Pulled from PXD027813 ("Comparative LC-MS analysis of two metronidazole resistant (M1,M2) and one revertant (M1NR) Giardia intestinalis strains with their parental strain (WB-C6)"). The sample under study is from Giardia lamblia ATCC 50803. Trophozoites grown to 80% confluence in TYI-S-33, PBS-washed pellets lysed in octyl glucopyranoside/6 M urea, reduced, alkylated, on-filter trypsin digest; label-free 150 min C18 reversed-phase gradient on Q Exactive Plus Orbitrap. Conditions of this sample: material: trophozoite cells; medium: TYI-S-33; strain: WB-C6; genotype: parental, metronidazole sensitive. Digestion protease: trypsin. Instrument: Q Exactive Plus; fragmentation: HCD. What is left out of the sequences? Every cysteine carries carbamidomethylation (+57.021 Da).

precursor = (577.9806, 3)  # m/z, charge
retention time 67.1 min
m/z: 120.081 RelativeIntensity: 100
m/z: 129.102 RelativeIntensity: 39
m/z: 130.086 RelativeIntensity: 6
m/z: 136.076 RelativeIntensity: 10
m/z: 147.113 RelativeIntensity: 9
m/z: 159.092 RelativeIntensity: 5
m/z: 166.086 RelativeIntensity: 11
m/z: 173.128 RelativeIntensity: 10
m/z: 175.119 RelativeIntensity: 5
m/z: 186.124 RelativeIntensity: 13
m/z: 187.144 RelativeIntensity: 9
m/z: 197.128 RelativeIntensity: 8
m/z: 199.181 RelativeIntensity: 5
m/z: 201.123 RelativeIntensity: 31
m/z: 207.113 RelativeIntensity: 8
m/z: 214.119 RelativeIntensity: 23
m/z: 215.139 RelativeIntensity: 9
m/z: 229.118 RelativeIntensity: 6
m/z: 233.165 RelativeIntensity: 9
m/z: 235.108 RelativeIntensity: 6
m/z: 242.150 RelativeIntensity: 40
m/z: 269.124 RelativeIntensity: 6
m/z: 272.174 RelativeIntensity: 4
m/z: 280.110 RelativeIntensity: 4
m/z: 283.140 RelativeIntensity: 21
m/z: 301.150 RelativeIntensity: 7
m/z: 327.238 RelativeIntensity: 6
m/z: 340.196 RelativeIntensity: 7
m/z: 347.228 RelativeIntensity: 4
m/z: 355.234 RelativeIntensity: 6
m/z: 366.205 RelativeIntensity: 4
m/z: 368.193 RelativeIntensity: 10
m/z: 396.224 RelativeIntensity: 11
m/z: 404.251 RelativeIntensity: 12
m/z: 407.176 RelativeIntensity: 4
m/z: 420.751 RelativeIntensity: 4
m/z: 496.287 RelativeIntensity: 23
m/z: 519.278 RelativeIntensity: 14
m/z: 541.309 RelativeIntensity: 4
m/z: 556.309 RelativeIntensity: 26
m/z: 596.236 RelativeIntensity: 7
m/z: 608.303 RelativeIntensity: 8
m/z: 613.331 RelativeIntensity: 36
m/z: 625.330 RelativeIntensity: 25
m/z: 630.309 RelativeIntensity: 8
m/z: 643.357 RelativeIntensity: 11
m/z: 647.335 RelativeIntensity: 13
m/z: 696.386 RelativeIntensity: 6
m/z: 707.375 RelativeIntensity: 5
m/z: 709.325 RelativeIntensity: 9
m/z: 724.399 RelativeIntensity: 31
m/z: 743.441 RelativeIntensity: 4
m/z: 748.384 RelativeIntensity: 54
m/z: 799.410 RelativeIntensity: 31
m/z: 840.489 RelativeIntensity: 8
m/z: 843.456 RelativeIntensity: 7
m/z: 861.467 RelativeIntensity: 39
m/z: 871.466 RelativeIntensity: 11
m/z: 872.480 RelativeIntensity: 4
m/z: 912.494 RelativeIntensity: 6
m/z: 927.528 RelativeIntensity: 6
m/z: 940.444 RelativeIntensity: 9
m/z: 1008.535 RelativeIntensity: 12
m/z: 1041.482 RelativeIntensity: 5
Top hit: DIKPGNVFLTQDGSIK (confident, 99%)
Chemical formula: C77H126N20O25
Backbone bonds with an ion: 10 of 15
From protein: non-specific serine/threonine protein kinase (GL50803_0011311, A8BME4)
Protein positions: 164-179
Organism: Giardia intestinalis
Order not shown by the fragments: D1-I2, K3-N6, S14-I15
Peak assignments: 120.081 [immonium F], 129.102 [y(1)-H2O], 130.086 [y(1)-NH3], 147.113 [y(1)], 186.124 [internal NV-CO], 187.144 [internal LT-CO], 197.128 [internal LT-H2O], 201.123 [a(2)], 214.119 [internal NV], 215.139 [internal LT], 229.118 [b(2)], 269.124 [internal PGN], 347.228 [y(3)], 368.193 [internal PGNV], 404.251 [y(4)], 519.278 [y(5)], 608.303 [b(6)-NH3], 625.330 [b(6)], 630.309 [y(6)-NH3], 647.335 [y(6)], 707.375 [b(7)-NH3], 724.399 [b(7)], 748.384 [y(7)], 843.456 [y(8)-H2O], 861.467 [y(8)], 871.466 [b(8)], 1008.535 [y(9)]